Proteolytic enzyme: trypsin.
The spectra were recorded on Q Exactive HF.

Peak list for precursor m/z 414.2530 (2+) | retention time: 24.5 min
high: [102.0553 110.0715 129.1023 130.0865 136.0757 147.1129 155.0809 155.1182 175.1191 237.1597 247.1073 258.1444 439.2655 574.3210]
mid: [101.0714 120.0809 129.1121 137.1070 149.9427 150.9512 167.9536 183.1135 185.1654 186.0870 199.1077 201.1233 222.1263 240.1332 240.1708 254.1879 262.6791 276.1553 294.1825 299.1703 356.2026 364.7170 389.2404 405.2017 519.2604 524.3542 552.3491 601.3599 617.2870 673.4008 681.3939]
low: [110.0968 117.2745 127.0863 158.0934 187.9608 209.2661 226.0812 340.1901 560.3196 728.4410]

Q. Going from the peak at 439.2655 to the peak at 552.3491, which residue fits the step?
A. The gap amounts to 113.0836; the matching residue is leucine or isoleucine (L/I) at residue mass 113.0841.

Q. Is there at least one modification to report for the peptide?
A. Yes. Modification entry: cyclisation to pyroglutamate on the N-terminus.

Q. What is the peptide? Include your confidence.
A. (pyro)-QKKALEK
Confidence: probable
Lower-ranked matches: n/a

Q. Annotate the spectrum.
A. immonium Q (101.07), immonium E (102.06), y1-18 (129.10), y1-17 (130.09), y1 (147.11), b2-18 (222.13), b2 (240.13), y2-18 (258.14), y2 (276.16), y3 (389.24), b4 (439.27), a5 (524.35), b5 (552.35), b6 (681.39)

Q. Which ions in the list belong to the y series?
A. y1, y2 and y3.

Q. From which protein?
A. Tudor-interacting repair regulator protein (NUDT16L1, Q9BRJ7), residues 199 to 205.

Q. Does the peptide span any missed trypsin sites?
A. No cut occurred after K2 and K3, so the count is 2.